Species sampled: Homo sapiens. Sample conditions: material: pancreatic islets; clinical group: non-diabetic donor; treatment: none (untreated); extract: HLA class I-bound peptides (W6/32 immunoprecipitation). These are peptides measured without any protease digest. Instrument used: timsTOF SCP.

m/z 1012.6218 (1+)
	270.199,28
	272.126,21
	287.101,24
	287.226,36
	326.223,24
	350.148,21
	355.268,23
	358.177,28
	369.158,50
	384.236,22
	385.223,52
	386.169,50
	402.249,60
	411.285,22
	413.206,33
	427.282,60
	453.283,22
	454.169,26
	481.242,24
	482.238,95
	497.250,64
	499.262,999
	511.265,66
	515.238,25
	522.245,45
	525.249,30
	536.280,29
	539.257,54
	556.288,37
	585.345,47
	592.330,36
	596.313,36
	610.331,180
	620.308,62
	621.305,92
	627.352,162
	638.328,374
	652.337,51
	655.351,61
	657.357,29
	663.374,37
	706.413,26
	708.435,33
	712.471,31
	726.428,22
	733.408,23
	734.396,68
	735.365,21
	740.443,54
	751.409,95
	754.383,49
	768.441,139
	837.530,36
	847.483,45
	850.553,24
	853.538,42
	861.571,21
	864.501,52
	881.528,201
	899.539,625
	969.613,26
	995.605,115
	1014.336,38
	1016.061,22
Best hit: IRNDGVLLL - high
Modifications: none
Calculated mass: 1011.6077 Da
Precursor mass error: +6.8 ppm
Share of listed intensity explained: 61%
Backbone bonds with an ion: 8 of 8
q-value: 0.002
Order not fixed by the main ion series: none
Peak annotations: 899.539 = y8; 270.199 = b2; 384.236 = b3; 499.262 = b4; 556.288 = b5; 655.351 = b6; 768.441 = b7; 881.528 = b8; 482.238 = b4-NH3; 539.257 = b5-NH3; 638.328 = b6-NH3; 751.409 = b7-NH3; 864.501 = b8-NH3; 740.443 = a7; 853.538 = a8; 995.605 = parent-NH3; 272.126 = DGV internal; 287.101 = NDG internal; 386.169 = NDGV internal